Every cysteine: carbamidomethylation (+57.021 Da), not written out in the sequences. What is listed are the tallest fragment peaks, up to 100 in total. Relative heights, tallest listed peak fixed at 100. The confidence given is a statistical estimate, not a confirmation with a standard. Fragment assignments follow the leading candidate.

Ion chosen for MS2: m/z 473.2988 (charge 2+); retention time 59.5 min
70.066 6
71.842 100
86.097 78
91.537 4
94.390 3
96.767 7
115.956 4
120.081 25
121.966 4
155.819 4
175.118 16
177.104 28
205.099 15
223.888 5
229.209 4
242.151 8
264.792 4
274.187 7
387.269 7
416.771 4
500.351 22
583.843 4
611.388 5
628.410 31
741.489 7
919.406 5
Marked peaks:
ion	m/z
y1	175.118
y2	274.187
y3	387.269
y4	500.351
y5	628.410
y6	741.489
b2	205.099
y5-NH3	611.388
a2	177.104
imm(L/I)	86.097
imm(F)	120.081
Candidate sequences:
- GFIQLLVR	0.99
Molecular formula: C45H76N12O10
Explained intensity: 59%
Bonds covered: 6 of 7
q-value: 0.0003
Protein: Cytosolic 10-formyltetrahydrofolate dehydrogenase (Aldh1l1, P28037)
Residues: 386-393
Precursor neutral mass: 944.583 Da
Order not shown by the fragments: G1-F2

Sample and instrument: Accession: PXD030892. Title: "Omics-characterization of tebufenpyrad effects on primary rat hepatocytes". Sample source (organism): Rattus norvegicus. Sample conditions: treatment: vehicle (DMSO); dose: 0 µM (1% DMSO); time: 24 h. The proteins underwent trypsin digestion. The instrument in this experiment was Q Exactive.